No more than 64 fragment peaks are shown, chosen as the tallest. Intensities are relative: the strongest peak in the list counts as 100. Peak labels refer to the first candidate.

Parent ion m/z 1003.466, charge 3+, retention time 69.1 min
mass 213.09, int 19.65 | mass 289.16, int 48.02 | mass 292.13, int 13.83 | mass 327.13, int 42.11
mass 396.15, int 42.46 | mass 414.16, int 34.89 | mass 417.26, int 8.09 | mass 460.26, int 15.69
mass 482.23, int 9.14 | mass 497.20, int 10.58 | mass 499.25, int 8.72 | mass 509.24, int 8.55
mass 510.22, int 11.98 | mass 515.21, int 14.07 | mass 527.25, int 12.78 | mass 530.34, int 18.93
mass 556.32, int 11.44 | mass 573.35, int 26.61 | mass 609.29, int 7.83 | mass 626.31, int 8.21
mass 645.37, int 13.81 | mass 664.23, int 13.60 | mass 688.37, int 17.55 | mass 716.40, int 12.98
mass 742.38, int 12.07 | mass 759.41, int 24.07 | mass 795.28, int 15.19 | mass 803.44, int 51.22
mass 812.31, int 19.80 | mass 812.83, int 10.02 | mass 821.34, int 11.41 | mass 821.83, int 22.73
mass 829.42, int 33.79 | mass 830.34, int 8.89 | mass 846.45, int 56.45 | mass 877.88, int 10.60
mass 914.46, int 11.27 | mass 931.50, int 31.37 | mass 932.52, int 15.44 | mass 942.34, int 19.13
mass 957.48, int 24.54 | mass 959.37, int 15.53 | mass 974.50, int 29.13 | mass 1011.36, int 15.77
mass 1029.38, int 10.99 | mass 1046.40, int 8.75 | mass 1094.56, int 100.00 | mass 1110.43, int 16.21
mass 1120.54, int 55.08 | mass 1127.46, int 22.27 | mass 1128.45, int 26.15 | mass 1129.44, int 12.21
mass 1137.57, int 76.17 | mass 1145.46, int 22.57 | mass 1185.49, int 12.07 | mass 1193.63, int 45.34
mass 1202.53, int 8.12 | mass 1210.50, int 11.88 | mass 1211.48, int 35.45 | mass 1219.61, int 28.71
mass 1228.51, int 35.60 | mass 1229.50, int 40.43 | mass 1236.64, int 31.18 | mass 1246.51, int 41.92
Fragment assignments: 289.16 [y3]; 460.26 [y4]; 573.35 [y5]; 688.37 [y6]; 759.41 [y7]; 846.45 [y8]; 974.50 [y9]; 1137.57 [y10]; 1236.64 [y11]; 812.31 [b8]; 959.37 [b9]; 1046.40 [b10]; 1145.46 [b11]; 1246.51 [b12]; 830.34 [b16++]; 556.32 [y5-NH3]; 742.38 [y7-NH3]; 829.42 [y8-NH3]; 957.48 [y9-NH3]; 1120.54 [y10-NH3]; 1219.61 [y11-NH3]; 664.23 [b7-NH3]; 795.28 [b8-NH3]; 942.34 [b9-NH3]; 1029.38 [b10-NH3]; 1127.46 [b11-H2O]; 1128.45 [b11-NH3]; 1228.51 [b12-H2O]; 1229.50 [b12-NH3]; 821.34 [b16-H2O++]; 821.83 [b16-NH3++]; 877.88 [b17-H2O++]; 213.09 [int PD]; 292.13 [int YQ]; 327.13 [int PDN]; 414.16 [int PDNS]; 626.31 [int PDNSLV]
Best hit: QDGGGEHMFSVTPDNSLVYQSADLK[Carbamyl]GGR (highly likely)
Modifications: carbamylation on K25
Elemental formula: C126H194N38O46S
Explained intensity: 63%
Bond coverage: 15 of 27
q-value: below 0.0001
Source protein: Uncharacterized protein (DPMN_108189, A0A9D4QKP6)
Stretches of unproven order: Q1-M8, P13-S16, G26-R28

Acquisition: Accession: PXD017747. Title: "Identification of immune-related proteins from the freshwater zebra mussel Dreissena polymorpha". Species sampled: Dreissena polymorpha. Proteins were subjected to digestion with trypsin. The instrument used was Q Exactive HF.